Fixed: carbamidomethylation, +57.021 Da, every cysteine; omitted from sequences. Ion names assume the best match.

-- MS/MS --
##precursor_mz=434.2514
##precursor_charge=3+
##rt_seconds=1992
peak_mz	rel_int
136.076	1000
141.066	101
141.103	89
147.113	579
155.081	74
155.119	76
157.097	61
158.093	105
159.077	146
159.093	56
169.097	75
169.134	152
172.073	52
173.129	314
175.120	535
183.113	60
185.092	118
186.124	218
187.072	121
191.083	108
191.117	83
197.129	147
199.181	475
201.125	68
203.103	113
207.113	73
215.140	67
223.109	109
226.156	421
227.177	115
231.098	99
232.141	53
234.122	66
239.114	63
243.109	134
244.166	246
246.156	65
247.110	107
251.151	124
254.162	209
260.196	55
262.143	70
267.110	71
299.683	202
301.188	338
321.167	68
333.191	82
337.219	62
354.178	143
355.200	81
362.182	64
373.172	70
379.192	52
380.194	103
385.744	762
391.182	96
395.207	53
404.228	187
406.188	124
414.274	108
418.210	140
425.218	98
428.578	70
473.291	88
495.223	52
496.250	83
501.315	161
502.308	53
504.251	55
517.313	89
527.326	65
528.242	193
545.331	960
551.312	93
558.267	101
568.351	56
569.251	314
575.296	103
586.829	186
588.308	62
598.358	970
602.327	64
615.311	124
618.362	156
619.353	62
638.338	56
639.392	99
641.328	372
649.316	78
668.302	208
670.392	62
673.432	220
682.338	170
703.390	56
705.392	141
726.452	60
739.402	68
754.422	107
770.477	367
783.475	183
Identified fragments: 147.113 = y1+ +K, 244.166 = y2+ +P, 301.188 = y3+ +G, 414.274 = y4+ +I, 598.358 = y6+ +PS, 299.683 = y6++, 726.452 = y7+ +K, 783.475 = y8+ +G, 551.312 = y11++ +GNF, 586.829 = y12++ +A, 575.296 = b6+, 703.390 = b7+ +K, 226.156 = y2-H2O+, 183.113 = b2-NH3+, 354.178 = b4-NH3+, 558.267 = b6-NH3+, 428.578 = prec-NH3+++, 243.109 = int AGN, 333.191 = int FGK, 355.200 = int PSIG
Potential peptides:
- KAGNFGKPSIGPK (very strong)
PTMs: none
Bonds covered: 9 of 12
From protein: Calponin-homology (CH) domain-containing protein (101735683, A0A8R2AJV9)
Protein positions: 132-144
Protein's organism: Bombyx mori
Order not shown by the fragments: G3-F5, P8-S9

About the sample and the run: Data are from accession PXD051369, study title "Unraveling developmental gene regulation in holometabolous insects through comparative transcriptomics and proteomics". The sample material stems from Bombyx mori. Digestion protease: trypsin. Fragmentation was carried out by HCD, with Orbitrap Exploris 480 as the instrument.